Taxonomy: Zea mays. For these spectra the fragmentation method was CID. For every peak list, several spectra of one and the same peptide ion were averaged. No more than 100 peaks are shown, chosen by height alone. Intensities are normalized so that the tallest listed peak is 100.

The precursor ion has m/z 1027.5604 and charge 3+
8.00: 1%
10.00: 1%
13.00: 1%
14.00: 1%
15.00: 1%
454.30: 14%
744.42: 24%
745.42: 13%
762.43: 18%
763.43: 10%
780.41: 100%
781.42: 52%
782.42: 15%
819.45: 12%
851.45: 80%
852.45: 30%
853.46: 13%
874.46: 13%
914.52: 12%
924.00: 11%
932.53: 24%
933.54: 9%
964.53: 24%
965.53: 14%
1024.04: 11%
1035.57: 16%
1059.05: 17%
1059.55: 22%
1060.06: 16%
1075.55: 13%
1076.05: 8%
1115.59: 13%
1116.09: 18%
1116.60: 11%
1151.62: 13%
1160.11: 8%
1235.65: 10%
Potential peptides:
  FTSILSIGIGGSALGPQFVAEALAPDNPPLK [90%]
PTMs: none
Residues whose order the peaks leave open: F1-I7, G10-V19, A20-E21, P25-N27, P28-K31
Assignments:
- 780.41: y7
- 851.45: y8
- 781.42: y7 iso1
- 852.45: y8 iso1
- 964.53: y9
- 744.42: b7-H2O
- 932.53: b9
- 762.43: b7
- 1035.57: y10
- 782.42: y7 iso2
- 454.30: y4
- 965.53: y9 iso1
- 853.46: y8 iso2
- 745.42: b7-H2O iso1
- 1115.59: b12-H2O
- 914.52: b9-H2O
- 819.45: b8
- 1116.60: b12-H2O iso1
- 763.43: b7 iso1
- 1235.65: y12
- 933.54: b9 iso1
- 1160.11: y24++